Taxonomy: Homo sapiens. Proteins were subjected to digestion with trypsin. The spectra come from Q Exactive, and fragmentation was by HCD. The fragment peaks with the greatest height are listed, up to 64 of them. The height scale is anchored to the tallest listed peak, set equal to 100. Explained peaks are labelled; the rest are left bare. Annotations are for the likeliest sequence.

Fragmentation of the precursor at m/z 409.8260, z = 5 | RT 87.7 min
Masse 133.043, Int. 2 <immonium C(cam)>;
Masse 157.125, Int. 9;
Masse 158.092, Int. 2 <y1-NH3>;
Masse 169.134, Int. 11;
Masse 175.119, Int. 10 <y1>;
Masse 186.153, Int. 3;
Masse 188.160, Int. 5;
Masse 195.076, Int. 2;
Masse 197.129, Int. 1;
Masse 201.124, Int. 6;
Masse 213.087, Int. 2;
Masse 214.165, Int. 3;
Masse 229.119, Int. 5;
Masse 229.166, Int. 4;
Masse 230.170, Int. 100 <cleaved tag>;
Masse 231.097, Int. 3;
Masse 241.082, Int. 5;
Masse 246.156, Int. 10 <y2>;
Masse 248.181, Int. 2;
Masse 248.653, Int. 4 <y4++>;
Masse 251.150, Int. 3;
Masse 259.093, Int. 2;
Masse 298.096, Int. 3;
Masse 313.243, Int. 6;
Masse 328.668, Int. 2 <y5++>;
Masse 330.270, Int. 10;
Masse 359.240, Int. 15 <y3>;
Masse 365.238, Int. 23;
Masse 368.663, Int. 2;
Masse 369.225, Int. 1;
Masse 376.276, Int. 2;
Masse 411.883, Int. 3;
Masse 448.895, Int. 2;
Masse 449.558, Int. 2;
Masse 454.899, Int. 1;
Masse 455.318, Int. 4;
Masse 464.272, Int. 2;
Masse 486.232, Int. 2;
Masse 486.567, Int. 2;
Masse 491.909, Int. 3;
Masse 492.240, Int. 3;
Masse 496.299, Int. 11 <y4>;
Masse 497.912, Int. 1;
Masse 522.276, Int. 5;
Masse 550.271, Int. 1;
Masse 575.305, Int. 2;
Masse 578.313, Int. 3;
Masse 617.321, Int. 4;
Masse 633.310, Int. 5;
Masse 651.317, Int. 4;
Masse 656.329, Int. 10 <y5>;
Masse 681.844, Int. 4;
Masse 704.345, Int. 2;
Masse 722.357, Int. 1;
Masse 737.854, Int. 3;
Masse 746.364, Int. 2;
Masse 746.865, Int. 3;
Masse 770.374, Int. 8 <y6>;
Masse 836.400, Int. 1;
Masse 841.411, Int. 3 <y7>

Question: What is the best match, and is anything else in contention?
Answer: [+229.1629]-K[+229.1629]PVEEYANC[+57.0215]HLAR
Conf.: very strong, 99%

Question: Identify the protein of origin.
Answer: Serotransferrin (TF, P02787), residues 588 to 600.

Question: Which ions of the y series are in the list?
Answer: y1, y2, y3, y4, y5, y6 and y7.

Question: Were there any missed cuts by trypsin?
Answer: Missed sites: 0.